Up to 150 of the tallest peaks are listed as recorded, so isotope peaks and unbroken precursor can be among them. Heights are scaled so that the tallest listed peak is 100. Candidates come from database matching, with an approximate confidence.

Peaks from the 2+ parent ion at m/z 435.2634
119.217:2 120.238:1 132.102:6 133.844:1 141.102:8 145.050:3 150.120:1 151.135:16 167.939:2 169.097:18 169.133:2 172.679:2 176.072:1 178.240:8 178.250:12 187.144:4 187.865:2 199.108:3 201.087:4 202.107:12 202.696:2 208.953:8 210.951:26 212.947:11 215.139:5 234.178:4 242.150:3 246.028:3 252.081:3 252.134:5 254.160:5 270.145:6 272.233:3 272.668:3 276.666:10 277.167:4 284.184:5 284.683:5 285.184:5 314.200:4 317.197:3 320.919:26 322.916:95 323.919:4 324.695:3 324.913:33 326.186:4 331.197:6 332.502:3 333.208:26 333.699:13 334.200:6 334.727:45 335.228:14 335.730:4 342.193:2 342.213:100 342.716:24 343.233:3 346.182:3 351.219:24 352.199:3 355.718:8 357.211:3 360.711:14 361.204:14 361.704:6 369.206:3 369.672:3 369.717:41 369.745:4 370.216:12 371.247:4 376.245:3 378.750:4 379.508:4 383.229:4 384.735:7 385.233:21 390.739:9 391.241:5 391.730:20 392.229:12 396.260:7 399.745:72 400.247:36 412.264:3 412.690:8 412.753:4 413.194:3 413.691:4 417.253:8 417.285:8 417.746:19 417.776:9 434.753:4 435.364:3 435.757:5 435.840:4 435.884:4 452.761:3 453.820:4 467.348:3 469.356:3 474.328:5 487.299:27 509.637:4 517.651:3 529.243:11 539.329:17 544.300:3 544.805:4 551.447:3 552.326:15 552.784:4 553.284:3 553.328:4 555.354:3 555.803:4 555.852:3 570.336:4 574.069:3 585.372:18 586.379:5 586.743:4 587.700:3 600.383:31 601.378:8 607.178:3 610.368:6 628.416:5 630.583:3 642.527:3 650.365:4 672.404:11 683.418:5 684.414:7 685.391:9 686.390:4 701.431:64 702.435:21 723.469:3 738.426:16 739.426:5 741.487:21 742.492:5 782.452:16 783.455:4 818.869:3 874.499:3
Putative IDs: {"APTLRAQL": "very high"}
Precursor error: -0.9 ppm
Share of listed intensity explained: 41%
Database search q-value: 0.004
Order taken from the database: none
Labelled peaks: [(342.213, "y6-H2O²⁺"), (399.745, "y7²⁺"), (701.431, "y6"), (369.717, "b7²⁺"), (400.247, "y7²⁺ M+1"), (600.383, "y5"), (487.299, "y4"), (342.716, "y6-H2O²⁺ M+1"), (351.219, "y6²⁺"), (702.435, "y6 M+1"), (169.097, "b2"), (539.329, "b5"), (738.426, "b7"), (361.204, "b7-NH3²⁺"), (360.711, "b7-H2O²⁺"), (370.216, "b7²⁺ M+1"), (390.739, "y7-H2O²⁺"), (141.102, "a2"), (270.145, "b3"), (331.197, "y3"), (132.102, "y1"), (610.368, "b6"), (361.704, "b7-NH3²⁺ M+1"), (252.134, "b3-H2O"), (391.241, "y7-H2O²⁺ M+1"), (739.426, "b7 M+1"), (683.418, "y6-H2O"), (215.139, "int TL"), (383.229, "b4"), (187.144, "int TL-CO"), (242.150, "a3"), (199.108, "int PT")]

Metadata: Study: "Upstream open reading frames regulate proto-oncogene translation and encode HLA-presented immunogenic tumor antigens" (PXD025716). Organism(s): Homo sapiens. Sample details: material: CD34-enriched hematopoietic progenitor cells from mobilized blood; clinical group: benign (no hematological malignancy); extract: HLA class I peptides (W6/32 immunoaffinity); method: nano-LC-MS/MS, Orbitrap Fusion Lumos, CID, positive. The peptides were not produced by a protease digestion step. MS/MS fragmentation: CID.